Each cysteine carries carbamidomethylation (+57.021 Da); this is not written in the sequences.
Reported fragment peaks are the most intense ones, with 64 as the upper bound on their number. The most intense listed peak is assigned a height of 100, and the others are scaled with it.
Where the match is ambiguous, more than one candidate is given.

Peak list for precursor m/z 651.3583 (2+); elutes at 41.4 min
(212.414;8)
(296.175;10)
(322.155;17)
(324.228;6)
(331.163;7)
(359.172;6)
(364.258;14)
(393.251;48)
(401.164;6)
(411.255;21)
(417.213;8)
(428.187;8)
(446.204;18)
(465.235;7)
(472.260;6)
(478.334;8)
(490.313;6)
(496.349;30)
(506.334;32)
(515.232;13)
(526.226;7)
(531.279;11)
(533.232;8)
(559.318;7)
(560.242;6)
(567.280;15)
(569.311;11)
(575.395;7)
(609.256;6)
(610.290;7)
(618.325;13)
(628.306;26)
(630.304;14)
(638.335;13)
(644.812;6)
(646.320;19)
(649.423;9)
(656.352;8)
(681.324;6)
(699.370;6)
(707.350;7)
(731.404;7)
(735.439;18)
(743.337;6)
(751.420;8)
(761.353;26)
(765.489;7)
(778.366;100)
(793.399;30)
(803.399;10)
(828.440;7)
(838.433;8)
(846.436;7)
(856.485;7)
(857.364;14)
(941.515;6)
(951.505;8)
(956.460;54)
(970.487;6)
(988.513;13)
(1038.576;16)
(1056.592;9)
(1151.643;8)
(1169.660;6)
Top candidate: ISLPLPNFSSLN [confident, 99%]
PTMs: none
Elemental formula: C60H96N14O18
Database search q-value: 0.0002
Protein match: Vimentin (VIM, P08670)
Residues: 411-422
Protein's organism: Homo sapiens
Order taken from the database: I1-L3, F8-S10
Fragment assignments: 324.228: internal LPL; 359.172: internal PNF; 393.251: b4-H2O; 411.255: b4; 446.204: internal PNFS; 472.260: internal LPNF; 506.334: b5-H2O; 567.280: y5; 569.311: internal PLPNF; 646.320: internal PNFSSL; 681.324: y6; 735.439: b7; 761.353: y7-NH3; 778.366: y7; 970.487: y9-H2O; 988.513: y9; 1038.576: b10-H2O; 1056.592: b10; 1151.643: b11-H2O; 1169.660: b11

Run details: organism=Homo sapiens. Protease: trypsin. Measured on maXis.